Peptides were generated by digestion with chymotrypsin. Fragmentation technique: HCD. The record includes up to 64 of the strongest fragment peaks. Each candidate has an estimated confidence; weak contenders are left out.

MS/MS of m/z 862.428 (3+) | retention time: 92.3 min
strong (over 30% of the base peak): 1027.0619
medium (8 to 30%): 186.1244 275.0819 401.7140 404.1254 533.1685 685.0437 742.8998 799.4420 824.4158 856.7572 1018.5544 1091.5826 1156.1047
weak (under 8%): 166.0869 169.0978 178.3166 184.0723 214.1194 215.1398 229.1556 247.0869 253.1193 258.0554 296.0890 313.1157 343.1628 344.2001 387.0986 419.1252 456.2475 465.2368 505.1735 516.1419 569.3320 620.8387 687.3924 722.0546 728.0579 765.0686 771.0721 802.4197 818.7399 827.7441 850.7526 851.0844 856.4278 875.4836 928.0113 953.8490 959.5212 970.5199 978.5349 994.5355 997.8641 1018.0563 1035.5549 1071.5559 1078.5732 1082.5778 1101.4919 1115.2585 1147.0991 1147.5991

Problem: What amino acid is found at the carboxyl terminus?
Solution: L/I, leucine or isoleucine.

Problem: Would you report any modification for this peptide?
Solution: Yes, the peptide carries carbamidomethylation on C2.

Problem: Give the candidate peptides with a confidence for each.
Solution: NC[Carbamidomethyl]EEPTEKLPFPIIDDRNREL 0.99

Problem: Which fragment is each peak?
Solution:
ion	m/z
y5	687.3924
y5++	344.2001
y6	802.4197
y6++	401.7140
y10++	620.8387
y12++	742.8998
y13++	799.4420
y15++	928.0113
y16++	978.5349
y17++	1027.0619
y18++	1091.5826
y18+++	728.0579
y19++	1156.1047
y19+++	771.0721
y20+++	824.4158
b2	275.0819
b3	404.1254
b4	533.1685
b9	1101.4919
y17-H2O++	1018.0563
y17-NH3++	1018.5544
y18-H2O++	1082.5778
y19-H2O++	1147.0991
y19-NH3++	1147.5991
b2-NH3	258.0554
b3-NH3	387.0986
b4-NH3	516.1419
a2	247.0869
a4	505.1735
prec-H2O+++	856.4278
prec-NH3+++	856.7572
C[Carbamidomethyl]EE internal	419.1252
PTEK internal	456.2475
PTEKL internal	569.3320